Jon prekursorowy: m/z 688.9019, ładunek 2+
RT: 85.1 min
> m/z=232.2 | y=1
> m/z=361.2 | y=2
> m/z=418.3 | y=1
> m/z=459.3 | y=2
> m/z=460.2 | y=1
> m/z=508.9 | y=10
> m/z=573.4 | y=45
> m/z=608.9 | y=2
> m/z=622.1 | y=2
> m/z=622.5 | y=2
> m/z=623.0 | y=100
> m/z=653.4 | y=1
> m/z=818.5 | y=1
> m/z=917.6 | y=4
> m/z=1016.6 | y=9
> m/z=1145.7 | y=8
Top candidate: (tmtpro)-ITGLEVVEVN
Assignment confidence: highly likely
Modifications: a TMTpro tag on the N-terminus; Formula: C55[13C]7H106N12[15N]2O20; Calculated mass: 1375.7883 Da; Precursor mass error: +0.7 ppm; Bond coverage: 5 of 9; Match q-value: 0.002; Organism: Streptomyces formicae; Precursor neutral mass: 1375.789 Da; Termini: one end was not made by the enzyme
Peak labels: 232.2 (y2), 361.2 (y3), 418.3 (b1), 460.2 (y4), 508.9 (b7 2+), 818.5 (b5), 917.6 (b6), 1016.6 (b7), 1145.7 (b8)

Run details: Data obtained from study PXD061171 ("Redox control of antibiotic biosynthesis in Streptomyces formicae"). The sample was sourced from Streptomyces formicae. enzyme=trypsin. The peptide ions were fragmented by CID; the mass spectrometer was Orbitrap Eclipse. Fragment m/z values are accurate only to about 0.5.